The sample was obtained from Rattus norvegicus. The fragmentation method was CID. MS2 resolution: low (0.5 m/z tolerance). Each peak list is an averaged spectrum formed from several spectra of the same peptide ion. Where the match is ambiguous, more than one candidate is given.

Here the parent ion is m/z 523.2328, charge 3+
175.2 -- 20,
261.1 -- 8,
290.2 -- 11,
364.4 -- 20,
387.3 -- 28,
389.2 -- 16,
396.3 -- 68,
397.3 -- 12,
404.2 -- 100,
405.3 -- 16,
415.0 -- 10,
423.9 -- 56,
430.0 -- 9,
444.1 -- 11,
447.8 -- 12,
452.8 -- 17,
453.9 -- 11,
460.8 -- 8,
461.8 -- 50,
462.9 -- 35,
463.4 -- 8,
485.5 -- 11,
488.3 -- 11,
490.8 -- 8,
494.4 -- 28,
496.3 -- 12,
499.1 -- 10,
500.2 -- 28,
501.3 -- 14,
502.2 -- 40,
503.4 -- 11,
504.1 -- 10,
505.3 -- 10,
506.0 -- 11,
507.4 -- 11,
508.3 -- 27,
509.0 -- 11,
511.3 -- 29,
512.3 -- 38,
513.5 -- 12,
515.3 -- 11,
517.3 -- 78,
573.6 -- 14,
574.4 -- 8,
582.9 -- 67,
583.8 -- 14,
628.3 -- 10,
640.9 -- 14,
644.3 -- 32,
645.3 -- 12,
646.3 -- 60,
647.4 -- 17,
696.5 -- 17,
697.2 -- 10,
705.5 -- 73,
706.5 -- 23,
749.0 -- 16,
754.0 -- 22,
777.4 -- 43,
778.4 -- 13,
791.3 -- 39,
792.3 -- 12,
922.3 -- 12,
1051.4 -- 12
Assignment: ASERAEM[Oxidation]MELNDR (99%)
Modifications: oxidation on M7; Molecular formula: C60H102N20O25S2; Calculated mass: 1566.6766 Da; Bonds covered: 11 of 12; Protein: Glial fibrillary acidic protein (Gfap, P47819); Position in protein: 65-77; Order taken from the database: R4-A5
Fragment assignments: y1+ = 175.2, y2+ = 290.2, y6++ = 389.2, b7++ = 396.3, y3+ = 404.2, y3+ M+1 = 405.3, b8-H2O++ = 452.8, b8++ = 461.8, b5+ = 515.3, y4+ = 517.3, b10++ = 582.9, y5-H2O+ = 628.3, y10++ = 640.9, b6+ = 644.3, b6+ M+1 = 645.3, y5+ = 646.3, y5+ M+1 = 647.4, y11-H2O++ = 696.5, b12++ = 697.2, y11++ = 705.5, y12++ = 749.0, y6+ = 777.4, y6+ M+1 = 778.4, b7+ = 791.3, b7+ M+1 = 792.3, b8+ = 922.3, b9+ = 1051.4